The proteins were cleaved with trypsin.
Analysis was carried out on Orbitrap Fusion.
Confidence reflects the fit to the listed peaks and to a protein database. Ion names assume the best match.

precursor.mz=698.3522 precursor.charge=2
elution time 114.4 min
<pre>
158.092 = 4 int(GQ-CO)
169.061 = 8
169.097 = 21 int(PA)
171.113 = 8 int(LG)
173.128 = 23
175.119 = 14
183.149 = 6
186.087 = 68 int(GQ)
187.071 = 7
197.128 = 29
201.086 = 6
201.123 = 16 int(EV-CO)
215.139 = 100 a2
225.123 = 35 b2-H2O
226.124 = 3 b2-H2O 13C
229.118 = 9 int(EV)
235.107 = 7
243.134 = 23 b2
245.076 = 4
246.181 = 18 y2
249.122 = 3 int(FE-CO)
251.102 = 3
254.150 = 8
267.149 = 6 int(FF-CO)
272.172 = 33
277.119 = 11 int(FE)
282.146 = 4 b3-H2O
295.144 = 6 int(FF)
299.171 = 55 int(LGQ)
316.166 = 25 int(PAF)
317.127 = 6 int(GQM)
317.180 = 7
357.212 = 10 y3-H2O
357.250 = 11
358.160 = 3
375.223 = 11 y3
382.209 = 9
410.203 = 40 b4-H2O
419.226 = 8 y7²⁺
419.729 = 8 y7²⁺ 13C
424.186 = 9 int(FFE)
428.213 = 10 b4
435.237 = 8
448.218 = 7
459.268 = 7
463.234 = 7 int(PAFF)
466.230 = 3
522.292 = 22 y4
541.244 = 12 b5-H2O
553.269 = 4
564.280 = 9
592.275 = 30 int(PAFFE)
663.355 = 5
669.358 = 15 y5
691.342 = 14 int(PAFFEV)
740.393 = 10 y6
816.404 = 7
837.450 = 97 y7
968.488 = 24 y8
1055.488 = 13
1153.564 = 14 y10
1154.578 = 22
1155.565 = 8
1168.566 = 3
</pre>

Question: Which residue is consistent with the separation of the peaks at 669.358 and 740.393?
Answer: The spacing of 71.035 matches alanine (A), whose residue mass is 71.037.

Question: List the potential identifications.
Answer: ELGQMPAFFEVK, probability 0.99

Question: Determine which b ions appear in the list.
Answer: b2 and b4.

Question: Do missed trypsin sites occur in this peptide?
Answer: None present.

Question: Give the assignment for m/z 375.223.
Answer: Ion y3 is the peak at m/z 375.223: the last 3 residues (EVK), charge 1+.

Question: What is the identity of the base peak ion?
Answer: m/z 215.139 is assigned as a2, that is, the first 2 residues (EL), charge 1+, minus CO.